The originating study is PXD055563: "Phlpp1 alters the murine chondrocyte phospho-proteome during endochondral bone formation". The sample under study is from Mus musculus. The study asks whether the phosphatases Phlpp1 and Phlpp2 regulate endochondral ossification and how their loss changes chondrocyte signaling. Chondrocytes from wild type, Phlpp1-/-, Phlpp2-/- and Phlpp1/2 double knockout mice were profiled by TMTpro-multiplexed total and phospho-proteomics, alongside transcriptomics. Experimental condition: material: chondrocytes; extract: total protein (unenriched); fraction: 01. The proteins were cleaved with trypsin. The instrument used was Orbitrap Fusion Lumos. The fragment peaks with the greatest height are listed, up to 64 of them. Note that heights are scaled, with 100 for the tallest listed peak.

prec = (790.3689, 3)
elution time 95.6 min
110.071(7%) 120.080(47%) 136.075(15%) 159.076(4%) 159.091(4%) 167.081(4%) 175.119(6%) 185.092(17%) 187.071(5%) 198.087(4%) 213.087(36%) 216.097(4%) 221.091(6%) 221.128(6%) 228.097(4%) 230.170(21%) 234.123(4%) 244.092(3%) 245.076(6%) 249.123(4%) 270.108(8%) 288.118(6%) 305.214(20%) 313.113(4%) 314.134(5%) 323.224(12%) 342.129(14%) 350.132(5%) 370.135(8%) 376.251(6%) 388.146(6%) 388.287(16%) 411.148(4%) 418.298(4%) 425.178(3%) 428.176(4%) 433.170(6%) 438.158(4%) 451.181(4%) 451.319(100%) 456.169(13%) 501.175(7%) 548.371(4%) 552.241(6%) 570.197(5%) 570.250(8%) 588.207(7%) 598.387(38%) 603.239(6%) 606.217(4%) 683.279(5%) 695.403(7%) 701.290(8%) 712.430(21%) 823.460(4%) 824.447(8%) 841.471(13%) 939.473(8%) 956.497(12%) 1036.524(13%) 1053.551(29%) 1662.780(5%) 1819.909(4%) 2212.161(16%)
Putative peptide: DGTGGMSIYGETFPDENFK[TMTpro] 0.90
Modifications: a TMTpro tag on K19
Calculated mass: 2368.0854 Da
Mass error: -0.2 ppm
Explained intensity: 76%
Bonds covered: 8 of 18
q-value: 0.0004
Source protein: Peptidyl-prolyl cis-trans isomerase C (Ppic, P30412)
Precursor neutral mass: 2368.085 Da
Residues whose order the peaks leave open: D1-G5, M6-S7, I8-F13
Peaks accounted for: y1 = 451.319, y2 = 598.387, y3 = 712.430, y4 = 841.471, y5 = 956.497, y6 = 1053.551, b5 = 388.146, b7 = 606.217, y3-NH3 = 695.403, y4-H2O = 823.460, y4-NH3 = 824.447, y5-NH3 = 939.473, y6-NH3 = 1036.524, b4-H2O = 313.113, b5-H2O = 370.135, b6-H2O = 501.175, b7-H2O = 588.207, b8-H2O = 701.290, int(GT) = 159.076, int(PD-CO) = 185.092, int(GE) = 187.071, int(GTG-H2O) = 198.087, int(PD) = 213.087, int(GTG) = 216.097, int(YG) = 221.091, int(TF-CO) = 221.128, int(EN) = 244.092, int(DE) = 245.076, int(TF) = 249.123, int(GET-H2O) = 270.108, int(GET) = 288.118, int(PDE) = 342.129, int(YGE) = 350.132, int(YGET) = 451.181, int(PDEN) = 456.169, int(PDENF) = 603.239, imm. F = 120.080, imm. Y = 136.075, cleaved tag = 305.214